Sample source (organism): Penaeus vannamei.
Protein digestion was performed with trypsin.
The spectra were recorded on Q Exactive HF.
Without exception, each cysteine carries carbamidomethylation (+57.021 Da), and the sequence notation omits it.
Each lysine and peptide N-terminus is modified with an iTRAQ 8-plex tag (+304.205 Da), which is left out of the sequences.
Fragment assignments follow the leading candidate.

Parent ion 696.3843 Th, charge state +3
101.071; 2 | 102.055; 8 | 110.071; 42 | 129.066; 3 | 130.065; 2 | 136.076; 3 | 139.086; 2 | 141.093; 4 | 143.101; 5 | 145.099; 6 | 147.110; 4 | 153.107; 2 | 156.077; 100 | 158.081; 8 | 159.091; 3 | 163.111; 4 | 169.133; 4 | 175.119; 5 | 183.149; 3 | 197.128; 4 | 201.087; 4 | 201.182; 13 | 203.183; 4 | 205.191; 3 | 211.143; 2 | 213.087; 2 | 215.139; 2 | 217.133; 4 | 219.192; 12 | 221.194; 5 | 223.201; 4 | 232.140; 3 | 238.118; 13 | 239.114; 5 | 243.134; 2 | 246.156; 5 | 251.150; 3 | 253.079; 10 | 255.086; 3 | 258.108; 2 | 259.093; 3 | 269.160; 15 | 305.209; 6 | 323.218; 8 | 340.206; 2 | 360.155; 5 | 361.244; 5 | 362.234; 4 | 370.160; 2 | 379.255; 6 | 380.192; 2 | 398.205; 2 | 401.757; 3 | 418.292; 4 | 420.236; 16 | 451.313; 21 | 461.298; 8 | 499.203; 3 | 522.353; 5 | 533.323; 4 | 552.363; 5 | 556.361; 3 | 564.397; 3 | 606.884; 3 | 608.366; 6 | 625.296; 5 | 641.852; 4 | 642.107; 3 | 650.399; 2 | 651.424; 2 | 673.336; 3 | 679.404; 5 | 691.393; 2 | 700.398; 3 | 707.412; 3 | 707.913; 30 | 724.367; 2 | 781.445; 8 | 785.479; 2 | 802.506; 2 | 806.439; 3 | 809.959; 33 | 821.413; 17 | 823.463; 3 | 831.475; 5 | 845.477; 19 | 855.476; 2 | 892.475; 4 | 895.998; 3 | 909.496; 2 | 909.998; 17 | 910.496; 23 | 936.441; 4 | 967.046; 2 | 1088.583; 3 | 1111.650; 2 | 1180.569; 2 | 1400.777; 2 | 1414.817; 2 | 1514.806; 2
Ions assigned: 156.077 [y1], 269.160 [y2], 398.205 [y3], 673.336 [y6], 420.236 [b1], 533.323 [b2], 802.506 [b4], 401.757 [b4++], 556.361 [b7++], 606.884 [b8++], 650.399 [b9++], 1414.817 [b10], 707.913 [b10++], 781.445 [b11++], 809.959 [b12++], 845.477 [b13++], 909.998 [b14++], 251.150 [y2-H2O], 380.192 [y3-H2O], 785.479 [b4-NH3], 101.071 [int(GA-CO)], 129.066 [int(GA)], 169.133 [int(PV-CO)], 197.128 [int(PV)], 201.087 [int(AE)], 215.139 [int(LT)], 243.134 [int(EI)], 258.108 [int(GAE)], 102.055 [immonium E], 110.071 [immonium H], 910.496 [b14++ M+1]
ID: DILRPVLTSDFGAEIH [99%]
Molecular formula: C87[13C]7H151N24[15N]O28
Theoretical neutral mass: 2086.1366 Da
Precursor mass error: -2.6 ppm
Backbone bonds with an ion: 12 of 15
Neutral mass: 2086.131 Da
Specificity: one end was not made by the enzyme
Order not fixed by the main ion series: L3-R4, P5-L7